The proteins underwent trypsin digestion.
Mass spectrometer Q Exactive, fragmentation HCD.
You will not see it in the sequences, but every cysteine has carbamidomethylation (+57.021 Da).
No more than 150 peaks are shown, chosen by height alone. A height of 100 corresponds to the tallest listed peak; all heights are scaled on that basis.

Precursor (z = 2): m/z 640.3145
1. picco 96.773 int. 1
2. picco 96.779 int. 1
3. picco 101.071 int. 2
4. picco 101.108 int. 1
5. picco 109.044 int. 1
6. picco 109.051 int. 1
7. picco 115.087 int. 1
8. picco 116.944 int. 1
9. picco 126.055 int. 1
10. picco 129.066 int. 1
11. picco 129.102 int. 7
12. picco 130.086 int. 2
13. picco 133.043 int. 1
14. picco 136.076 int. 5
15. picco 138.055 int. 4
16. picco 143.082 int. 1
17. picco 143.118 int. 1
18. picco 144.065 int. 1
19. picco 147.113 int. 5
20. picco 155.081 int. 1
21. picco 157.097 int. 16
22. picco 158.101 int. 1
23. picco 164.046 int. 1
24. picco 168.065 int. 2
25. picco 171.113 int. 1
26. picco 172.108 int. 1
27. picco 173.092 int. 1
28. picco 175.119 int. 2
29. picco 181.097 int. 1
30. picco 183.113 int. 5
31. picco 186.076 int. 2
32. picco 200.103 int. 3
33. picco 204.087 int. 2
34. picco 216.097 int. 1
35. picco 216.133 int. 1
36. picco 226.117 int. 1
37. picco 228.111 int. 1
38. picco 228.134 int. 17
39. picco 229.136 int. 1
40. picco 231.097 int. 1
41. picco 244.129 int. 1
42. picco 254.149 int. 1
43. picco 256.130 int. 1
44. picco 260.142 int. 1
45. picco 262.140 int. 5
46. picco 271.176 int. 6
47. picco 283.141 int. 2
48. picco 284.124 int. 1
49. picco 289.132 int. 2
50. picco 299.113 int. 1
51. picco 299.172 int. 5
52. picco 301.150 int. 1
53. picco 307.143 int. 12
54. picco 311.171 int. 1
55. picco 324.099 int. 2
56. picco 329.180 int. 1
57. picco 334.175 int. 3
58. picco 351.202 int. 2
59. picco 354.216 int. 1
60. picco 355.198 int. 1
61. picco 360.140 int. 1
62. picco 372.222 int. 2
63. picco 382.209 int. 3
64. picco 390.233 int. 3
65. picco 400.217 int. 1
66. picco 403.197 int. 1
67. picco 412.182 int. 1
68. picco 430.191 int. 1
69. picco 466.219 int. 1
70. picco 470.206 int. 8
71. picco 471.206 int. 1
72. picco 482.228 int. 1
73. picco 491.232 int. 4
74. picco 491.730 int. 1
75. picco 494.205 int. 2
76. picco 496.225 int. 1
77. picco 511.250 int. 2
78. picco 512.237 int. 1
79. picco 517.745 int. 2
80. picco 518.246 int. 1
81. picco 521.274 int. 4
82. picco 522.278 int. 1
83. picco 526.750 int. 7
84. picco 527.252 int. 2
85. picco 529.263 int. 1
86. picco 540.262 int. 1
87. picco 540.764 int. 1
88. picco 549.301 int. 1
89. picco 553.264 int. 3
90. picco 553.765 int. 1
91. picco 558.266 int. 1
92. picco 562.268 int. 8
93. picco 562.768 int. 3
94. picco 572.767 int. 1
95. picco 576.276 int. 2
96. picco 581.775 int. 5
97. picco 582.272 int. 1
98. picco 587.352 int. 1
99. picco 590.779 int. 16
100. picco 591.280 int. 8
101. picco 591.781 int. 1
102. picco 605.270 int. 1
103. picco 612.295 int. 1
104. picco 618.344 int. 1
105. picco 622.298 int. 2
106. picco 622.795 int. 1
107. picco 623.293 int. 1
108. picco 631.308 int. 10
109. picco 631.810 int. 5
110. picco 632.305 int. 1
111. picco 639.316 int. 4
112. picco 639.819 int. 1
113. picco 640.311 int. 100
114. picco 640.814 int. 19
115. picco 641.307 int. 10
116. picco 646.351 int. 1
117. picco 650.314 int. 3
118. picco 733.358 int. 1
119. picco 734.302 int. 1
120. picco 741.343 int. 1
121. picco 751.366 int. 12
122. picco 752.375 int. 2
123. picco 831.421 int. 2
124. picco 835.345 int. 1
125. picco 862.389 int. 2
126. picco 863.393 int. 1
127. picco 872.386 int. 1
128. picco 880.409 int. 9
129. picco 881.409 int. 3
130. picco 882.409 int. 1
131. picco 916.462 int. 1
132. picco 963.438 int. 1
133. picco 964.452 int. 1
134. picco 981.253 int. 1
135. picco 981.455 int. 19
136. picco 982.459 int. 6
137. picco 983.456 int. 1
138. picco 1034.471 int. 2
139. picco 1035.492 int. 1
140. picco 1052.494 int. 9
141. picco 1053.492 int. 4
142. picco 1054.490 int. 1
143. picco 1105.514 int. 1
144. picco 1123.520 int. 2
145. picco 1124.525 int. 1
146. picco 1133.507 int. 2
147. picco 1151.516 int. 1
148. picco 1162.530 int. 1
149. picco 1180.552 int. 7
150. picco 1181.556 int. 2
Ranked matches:
  VGAATETEMKDK, confident, 99%
Elemental formula: C52H90N14O21S
Error: +1.5 ppm
Explained intensity: 77%
Bond coverage: 11 of 11
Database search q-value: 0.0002
Neutral mass: 1278.614 Da
Fragment annotation:
101.071  int GA-CO
101.108  Imm-K
115.087  int AA-CO
129.066  int GA
129.102  a2+
130.086  y1-NH3+
143.082  int AA
147.113  y1+
155.081  int AT-H2O
157.097  b2+
158.101  b2+ isotope
173.092  int AT
200.103  int GAA
228.134  b3+
229.136  b3+ isotope
231.097  int TE
244.129  y2-H2O+
260.142  int MK
262.140  y2+
271.176  a4+
299.172  b4+
301.150  int GAAT
360.140  int ETE
372.222  y3-H2O+
382.209  b5-H2O+
390.233  y3+
400.217  b5+
482.228  y8-H2O++
491.232  y8++
491.730  y8++ isotope
511.250  b6-H2O+
517.745  y9-H2O++
518.246  y9-H2O++ isotope
521.274  y4+
522.278  y4+ isotope
526.750  y9++
527.252  y9++ isotope
529.263  b6+
553.264  y10-H2O++
553.765  y10-H2O++ isotope
562.268  y10++
562.768  y10++ isotope
581.775  y11-H2O++
582.272  y11-H2O++ isotope
590.779  y11++
591.280  y11++ isotope
591.781  y11++ 2nd isotope
612.295  b7-H2O+
631.308  precursor-H2O++
631.810  precursor-H2O++ isotope
640.311  precursor++
640.814  precursor++ isotope
650.314  y5+
733.358  y6-H2O+
741.343  b8-H2O+
751.366  y6+
752.375  y6+ isotope
872.386  b9-H2O+
880.409  y7+
881.409  y7+ isotope
882.409  y7+ 2nd isotope
963.438  y8-H2O+
981.455  y8+
982.459  y8+ isotope
983.456  y8+ 2nd isotope
1052.494  y9+
1053.492  y9+ isotope
1054.490  y9+ 2nd isotope
1105.514  y10-H2O+
1123.520  y10+
1124.525  y10+ isotope
1133.507  b11+
1162.530  y11-H2O+
1180.552  y11+
1181.556  y11+ isotope